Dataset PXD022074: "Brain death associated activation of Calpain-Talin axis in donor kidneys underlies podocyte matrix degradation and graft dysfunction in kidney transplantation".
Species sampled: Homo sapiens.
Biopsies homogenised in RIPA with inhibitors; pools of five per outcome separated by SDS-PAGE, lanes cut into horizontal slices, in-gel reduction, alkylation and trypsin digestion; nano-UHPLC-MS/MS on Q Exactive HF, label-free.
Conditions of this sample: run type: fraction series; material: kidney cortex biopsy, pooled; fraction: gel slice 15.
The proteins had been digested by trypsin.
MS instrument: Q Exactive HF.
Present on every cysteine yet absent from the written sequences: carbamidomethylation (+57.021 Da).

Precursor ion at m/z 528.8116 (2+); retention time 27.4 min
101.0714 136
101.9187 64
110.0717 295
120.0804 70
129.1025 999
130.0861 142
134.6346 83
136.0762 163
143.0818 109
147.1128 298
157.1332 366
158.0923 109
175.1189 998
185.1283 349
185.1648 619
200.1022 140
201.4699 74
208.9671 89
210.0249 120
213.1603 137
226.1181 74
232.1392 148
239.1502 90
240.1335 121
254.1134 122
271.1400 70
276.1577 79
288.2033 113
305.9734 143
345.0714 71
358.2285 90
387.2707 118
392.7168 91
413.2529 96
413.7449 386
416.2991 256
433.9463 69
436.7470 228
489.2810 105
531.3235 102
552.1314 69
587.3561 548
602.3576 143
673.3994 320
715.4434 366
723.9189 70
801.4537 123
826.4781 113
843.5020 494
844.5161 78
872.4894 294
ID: ALAQALKEGR
ID confidence: 99%
PTMs: none | Chemical formula: C45H81N15O14 | Theoretical neutral mass: 1055.6087 Da | Precursor mass error: -0.1 ppm | Matched intensity: 34% | Cleavages seen: 7 of 9
Peak labels:
101.0714 136 imm(Q)
101.9187 64 none
110.0717 295 none
120.0804 70 none
129.1025 999 none
130.0861 142 none
134.6346 83 none
136.0762 163 none
143.0818 109 none
147.1128 298 none
157.1332 366 a2
158.0923 109 y1-NH3
175.1189 998 y1
185.1283 349 b2
185.1648 619 none
200.1022 140 none
201.4699 74 none
208.9671 89 none
210.0249 120 none
213.1603 137 none
226.1181 74 none
232.1392 148 y2
239.1502 90 none
240.1335 121 none
254.1134 122 none
271.1400 70 internal-AQA
276.1577 79 none
288.2033 113 none
305.9734 143 none
345.0714 71 none
358.2285 90 none
387.2707 118 none
392.7168 91 y7-NH3^2+
413.2529 96 b8^2+
413.7449 386 none
416.2991 256 none
433.9463 69 none
436.7470 228 y8^2+
489.2810 105 y4
531.3235 102 none
552.1314 69 none
587.3561 548 none
602.3576 143 y5
673.3994 320 y6
715.4434 366 none
723.9189 70 none
801.4537 123 y7
826.4781 113 none
843.5020 494 none
844.5161 78 none
872.4894 294 y8